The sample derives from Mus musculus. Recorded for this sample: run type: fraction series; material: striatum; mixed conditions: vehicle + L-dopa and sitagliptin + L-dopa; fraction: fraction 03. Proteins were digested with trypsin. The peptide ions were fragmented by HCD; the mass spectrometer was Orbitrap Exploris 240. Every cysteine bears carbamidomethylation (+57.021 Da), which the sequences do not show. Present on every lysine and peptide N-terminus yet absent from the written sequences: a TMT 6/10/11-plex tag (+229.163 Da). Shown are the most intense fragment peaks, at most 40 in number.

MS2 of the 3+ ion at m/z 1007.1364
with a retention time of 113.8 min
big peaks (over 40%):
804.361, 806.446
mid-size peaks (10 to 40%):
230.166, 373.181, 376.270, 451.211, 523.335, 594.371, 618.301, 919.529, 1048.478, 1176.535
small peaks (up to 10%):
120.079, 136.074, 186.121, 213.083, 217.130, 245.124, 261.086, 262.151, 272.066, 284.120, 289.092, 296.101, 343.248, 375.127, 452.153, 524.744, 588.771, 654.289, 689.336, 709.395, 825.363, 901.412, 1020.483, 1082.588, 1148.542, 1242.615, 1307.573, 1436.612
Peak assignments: 376.270: y1, 523.335: y2, 594.371: y3, 709.395: y4, 806.446: y5, 919.529: y6, 1082.588: y7, 1242.615: y8, 343.248: b1, 618.301: b3, 689.336: b4, 804.361: b5, 901.412: b6, 1048.478: b7, 1176.535: b8, 1307.573: b9, 1436.612: b10, 1020.483: a7, 1148.542: a8, 213.083: internal DP, 217.130: internal PF-CO, 245.124: internal PF, 261.086: internal ME, 284.120: internal ADP, 289.092: internal QC, 373.181: internal PFQ, 375.127: internal MEN, 452.153: internal QCY, 120.079: imm F, 136.074: imm Y, 230.166: whole tag
Likeliest peptide: ICDADPFQMENVQCYLPDAFK (0.99)
PTMs: only the fixed ones; Bond coverage: 17 of 20; Source protein: Adhesion G protein-coupled receptor L1 (Adgrl1, Q80TR1); Species: Mus musculus; Neutral mass: 3018.387 Da